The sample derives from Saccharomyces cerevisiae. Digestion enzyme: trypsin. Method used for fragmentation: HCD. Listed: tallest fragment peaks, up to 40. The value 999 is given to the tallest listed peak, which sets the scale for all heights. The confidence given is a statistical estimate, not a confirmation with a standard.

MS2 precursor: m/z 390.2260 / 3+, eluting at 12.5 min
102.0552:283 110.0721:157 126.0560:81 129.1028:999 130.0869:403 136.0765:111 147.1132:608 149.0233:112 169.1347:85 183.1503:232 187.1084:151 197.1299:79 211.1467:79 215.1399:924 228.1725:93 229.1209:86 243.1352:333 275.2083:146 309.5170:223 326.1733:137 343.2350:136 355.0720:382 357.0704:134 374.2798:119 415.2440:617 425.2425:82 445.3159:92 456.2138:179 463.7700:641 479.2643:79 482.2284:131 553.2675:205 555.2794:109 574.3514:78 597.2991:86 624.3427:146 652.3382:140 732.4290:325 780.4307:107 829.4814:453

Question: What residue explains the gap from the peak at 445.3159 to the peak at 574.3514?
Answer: Gap 129.0355: glutamate (E), residue mass 129.0426.

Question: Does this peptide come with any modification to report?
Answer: None.

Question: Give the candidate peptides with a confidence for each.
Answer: LEPPSAEAVKK (99%)

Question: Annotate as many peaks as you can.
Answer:
102.0552 → imm(E)
129.1028 → y1-H2O
130.0869 → y1-NH3
147.1132 → y1
215.1399 → a2
228.1725 → int(VK)
243.1352 → b2
275.2083 → y2
309.5170 → y9+++
374.2798 → y3
415.2440 → y8++
445.3159 → y4
456.2138 → int(PSAEA)
463.7700 → y9++
482.2284 → int(PPSAE)
553.2675 → int(PPSAEA)
555.2794 → int(PSAEAV)
574.3514 → y5
732.4290 → y7
829.4814 → y8